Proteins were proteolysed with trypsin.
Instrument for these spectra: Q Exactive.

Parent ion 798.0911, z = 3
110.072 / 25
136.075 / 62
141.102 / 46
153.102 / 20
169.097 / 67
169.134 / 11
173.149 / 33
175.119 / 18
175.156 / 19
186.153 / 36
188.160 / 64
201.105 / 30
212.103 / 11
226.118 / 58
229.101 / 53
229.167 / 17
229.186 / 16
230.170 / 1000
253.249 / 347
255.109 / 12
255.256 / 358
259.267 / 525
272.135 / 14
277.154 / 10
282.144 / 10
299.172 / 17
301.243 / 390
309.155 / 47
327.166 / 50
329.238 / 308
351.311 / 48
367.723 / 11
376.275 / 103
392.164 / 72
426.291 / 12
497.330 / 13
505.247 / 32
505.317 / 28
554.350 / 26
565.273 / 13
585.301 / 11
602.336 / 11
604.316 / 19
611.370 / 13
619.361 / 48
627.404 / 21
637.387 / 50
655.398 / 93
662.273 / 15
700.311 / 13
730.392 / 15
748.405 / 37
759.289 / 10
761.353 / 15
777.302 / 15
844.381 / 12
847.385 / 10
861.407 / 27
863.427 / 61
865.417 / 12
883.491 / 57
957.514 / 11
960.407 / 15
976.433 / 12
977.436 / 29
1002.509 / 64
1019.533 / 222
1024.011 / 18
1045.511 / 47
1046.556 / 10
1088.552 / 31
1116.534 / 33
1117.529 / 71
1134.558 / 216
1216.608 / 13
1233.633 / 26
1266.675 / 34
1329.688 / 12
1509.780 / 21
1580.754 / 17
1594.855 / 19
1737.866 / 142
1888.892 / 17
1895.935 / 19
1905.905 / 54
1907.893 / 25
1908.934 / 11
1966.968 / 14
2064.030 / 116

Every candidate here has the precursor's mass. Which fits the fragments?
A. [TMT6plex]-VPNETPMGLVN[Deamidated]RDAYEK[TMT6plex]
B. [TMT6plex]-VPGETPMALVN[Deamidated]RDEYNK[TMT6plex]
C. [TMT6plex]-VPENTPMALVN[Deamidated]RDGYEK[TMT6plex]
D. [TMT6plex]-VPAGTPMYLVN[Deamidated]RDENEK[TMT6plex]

Answer: D, [TMT6plex]-VPAGTPMYLVN[Deamidated]RDENEK[TMT6plex]. b and y ion matches: 6 for A, 6 for B, 6 for C and 20 for D.

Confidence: 99%
Annotation: 230.170 cleaved tag, 301.243 a1+, 329.238 b1+, 1019.533 y6+, 1134.558 y7+, 1737.866 y12+, 2064.030 y16+, 376.275 y1+, 655.398 b5+, 392.164 PMY internal, 1117.529 y7-NH3+, 1002.509 y6-NH3+, 136.075 immonium Y, 863.427 y5+, 226.118 PAG internal, 883.491 b7+, 327.166 PAGT internal, 637.387 b5-H2O+, 619.361 y3+, 748.405 y4+, 505.247 PMYL internal, 505.317 y2+, 1233.633 y8+, 554.350 b4+, 1509.780 y10+, 627.404 a5+, 1895.935 y14+, 604.316 PMYLV internal, 1024.011 y16-NH3++, 730.392 y4-H2O+, 1966.968 y15+, 1216.608 y8-NH3+, 497.330 b3+, 1329.688 y9-NH3+, 426.291 b2+, 602.336 y3-NH3+, 1046.556 b8+